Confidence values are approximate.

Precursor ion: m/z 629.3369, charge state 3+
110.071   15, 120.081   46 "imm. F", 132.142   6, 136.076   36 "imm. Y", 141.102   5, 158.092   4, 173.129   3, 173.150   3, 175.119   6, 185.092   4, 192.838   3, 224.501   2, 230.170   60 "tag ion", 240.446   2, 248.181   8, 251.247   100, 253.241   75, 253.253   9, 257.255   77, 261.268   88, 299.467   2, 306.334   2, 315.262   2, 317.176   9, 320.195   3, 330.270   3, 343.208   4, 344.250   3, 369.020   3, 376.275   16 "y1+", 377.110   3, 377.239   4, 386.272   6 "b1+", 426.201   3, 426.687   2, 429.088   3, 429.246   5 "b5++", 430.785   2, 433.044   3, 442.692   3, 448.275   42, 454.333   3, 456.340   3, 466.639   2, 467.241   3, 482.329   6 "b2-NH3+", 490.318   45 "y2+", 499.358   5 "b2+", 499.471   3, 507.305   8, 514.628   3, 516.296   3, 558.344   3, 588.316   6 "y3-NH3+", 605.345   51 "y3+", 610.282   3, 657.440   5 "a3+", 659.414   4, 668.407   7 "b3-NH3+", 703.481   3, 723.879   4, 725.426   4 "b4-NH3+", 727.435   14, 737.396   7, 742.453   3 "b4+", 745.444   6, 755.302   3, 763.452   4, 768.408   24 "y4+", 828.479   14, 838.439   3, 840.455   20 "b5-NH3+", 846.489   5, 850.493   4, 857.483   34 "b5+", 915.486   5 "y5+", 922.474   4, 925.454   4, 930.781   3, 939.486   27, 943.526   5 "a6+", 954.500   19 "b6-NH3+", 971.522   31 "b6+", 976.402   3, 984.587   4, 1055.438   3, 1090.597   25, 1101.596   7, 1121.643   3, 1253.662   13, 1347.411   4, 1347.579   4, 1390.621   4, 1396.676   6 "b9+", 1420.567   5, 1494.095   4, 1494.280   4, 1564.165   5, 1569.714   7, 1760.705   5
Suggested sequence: [TMT6plex]-RLWGDNFYN[Deamidated]NK[TMT6plex]
Confidence in the match: 0.99
Mods: a TMT 6/10/11-plex tag on the N-terminus, deamidation on N9 and a TMT 6/10/11-plex tag on K11
Elemental formula: C81[13C]8H130N20[15N]2O23
Calculated monoisotopic mass: 1884.9888 Da
Precursor mass error: +0.0 ppm
Share of listed intensity explained: 37%
Protein match: Elongation factor 2 (MGAL_10B026869, A0A8B6EYD8)
Neutral mass: 1884.989 Da

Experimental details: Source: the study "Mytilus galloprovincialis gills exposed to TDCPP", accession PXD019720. Biological source: Mytilus galloprovincialis. Experimental condition: run type: fraction series; material: gills; mixed conditions: control, solvent control (acetone) and TDCPP 10 µg/L at 7 and 28 days; extract: high pH reversed-phase peptide fraction; fraction: fraction 6. The proteins underwent trypsin digestion. Instrument of acquisition: LTQ Orbitrap Elite.